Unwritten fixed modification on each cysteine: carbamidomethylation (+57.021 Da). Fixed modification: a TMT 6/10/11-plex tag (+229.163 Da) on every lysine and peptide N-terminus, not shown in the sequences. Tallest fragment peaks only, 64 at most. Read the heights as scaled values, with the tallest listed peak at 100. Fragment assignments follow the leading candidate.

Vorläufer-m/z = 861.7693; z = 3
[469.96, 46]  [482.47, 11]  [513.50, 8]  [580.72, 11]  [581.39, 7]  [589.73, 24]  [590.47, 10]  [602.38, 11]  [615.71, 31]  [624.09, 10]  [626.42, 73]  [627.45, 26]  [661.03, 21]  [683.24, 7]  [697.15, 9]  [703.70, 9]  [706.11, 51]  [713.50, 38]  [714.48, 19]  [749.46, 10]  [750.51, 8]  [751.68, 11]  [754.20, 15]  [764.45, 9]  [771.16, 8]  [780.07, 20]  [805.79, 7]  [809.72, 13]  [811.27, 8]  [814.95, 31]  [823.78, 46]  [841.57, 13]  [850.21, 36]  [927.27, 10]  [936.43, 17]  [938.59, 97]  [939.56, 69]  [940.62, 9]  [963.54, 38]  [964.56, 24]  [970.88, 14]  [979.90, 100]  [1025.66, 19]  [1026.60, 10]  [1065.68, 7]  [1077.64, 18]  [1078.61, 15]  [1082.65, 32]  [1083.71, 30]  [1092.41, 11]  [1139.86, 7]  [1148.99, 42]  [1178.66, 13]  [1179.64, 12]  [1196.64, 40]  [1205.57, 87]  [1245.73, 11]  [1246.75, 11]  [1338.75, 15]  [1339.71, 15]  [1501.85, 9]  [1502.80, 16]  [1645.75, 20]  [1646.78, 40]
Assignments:
* 626.42 = y5+
* 713.50 = y6+
* 841.57 = y7+
* 938.59 = y8+
* 469.96 = y8++
* 1025.66 = y9+
* 513.50 = y9++
* 1082.65 = y10+
* 1245.73 = y11+
* 703.70 = y12++
* 754.20 = y13++
* 811.27 = y14++
* 602.38 = b4+
* 749.46 = b5+
* 963.54 = b7+
* 482.47 = b7++
* 1077.64 = b8+
* 1178.66 = b9+
* 1338.75 = b10+
* 1501.85 = b11+
* 751.68 = b11++
* 780.07 = b12++
* 1645.75 = b13+
* 823.78 = b13++
* 936.43 = b15++
* 979.90 = b16++
* 1092.41 = b18++
* 1148.99 = b19++
* 1205.57 = b20++
* 1065.68 = y10-NH3+
* 661.03 = b10-H2O++
* 1139.86 = b19-H2O++
* 627.45 = y5+ 13C
* 714.48 = y6+ 13C
* 939.56 = y8+ 13C
* 964.56 = b7+ 13C
* 1026.60 = y9+ 13C
* 1078.61 = b8+ 13C
* 1179.64 = b9+ 13C
* 1339.71 = b10+ 13C
Proposed sequence: MAGIFDVNTCYGSPQSPQLIR, 99%
Modifications: only the fixed ones; Calculated monoisotopic mass: 2582.2824 Da; Mass error: +1.4 ppm; Explained intensity: 71%; Backbone bonds with an ion: 15 of 20; Neutral mass: 2582.286 Da; Stretches of unproven order: M1-I4, D6-V7, P17-Q18

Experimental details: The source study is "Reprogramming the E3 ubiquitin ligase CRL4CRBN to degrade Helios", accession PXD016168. Material from Homo sapiens was analysed. Sample conditions: run type: fraction series; strain: Jurkat; material: cells; health: T-cell acute lymphoblastic leukemia cell line; time: 4 hours; tmt channels: vehicle (DMSO) x3, ALV1 1 µM, ALV2 1 µM; fraction: 10. Enzyme: trypsin. Spectra from Orbitrap Fusion Lumos, fragmentation method CID. Expect fragment mass errors of up to 0.5 m/z.